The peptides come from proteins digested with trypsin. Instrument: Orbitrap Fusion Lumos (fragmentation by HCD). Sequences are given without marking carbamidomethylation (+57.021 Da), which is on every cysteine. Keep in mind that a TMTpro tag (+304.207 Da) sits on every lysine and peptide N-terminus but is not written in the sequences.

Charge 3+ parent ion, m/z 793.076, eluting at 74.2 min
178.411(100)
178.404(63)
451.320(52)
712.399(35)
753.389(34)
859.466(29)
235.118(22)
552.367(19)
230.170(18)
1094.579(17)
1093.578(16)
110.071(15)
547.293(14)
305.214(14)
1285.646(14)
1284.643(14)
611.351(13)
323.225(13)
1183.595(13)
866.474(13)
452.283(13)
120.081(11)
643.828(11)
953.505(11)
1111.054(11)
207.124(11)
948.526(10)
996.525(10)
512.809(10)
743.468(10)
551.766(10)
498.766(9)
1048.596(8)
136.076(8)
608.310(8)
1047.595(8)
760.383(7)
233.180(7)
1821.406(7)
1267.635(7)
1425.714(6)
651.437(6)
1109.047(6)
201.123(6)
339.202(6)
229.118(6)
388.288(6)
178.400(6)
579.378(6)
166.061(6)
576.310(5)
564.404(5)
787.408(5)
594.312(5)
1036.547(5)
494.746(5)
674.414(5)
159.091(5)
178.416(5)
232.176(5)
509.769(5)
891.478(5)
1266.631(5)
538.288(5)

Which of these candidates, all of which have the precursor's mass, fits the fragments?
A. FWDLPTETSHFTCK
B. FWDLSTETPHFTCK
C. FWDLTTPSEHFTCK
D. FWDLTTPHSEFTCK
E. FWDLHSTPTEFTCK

Answer: B
Counting the matched b and y ions gives 9 for A, 14 for B, 9 for C, 7 for D and 7 for E.

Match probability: 0.99
Explained peaks: 451.320: y1 | 712.399: y3 | 753.389: b3 | 859.466: y4 | 1094.579: y6 M+1 | 1093.578: y6 | 110.071: imm. H | 547.293: y6++ | 305.214: intact tag | 1285.646: b8 M+1 | 1284.643: b8 | 611.351: y2 | 1183.595: b7 | 866.474: b4 | 452.283: b1 | 120.081: imm. F | 953.505: b5 | 996.525: y5 | 498.766: y5++ | 1267.635: b8-H2O M+1 | 787.408: parent-NH3+++ | 1036.547: b6-H2O | 159.091: imm. W | 1266.631: b8-H2O | 538.288: y6-H2O++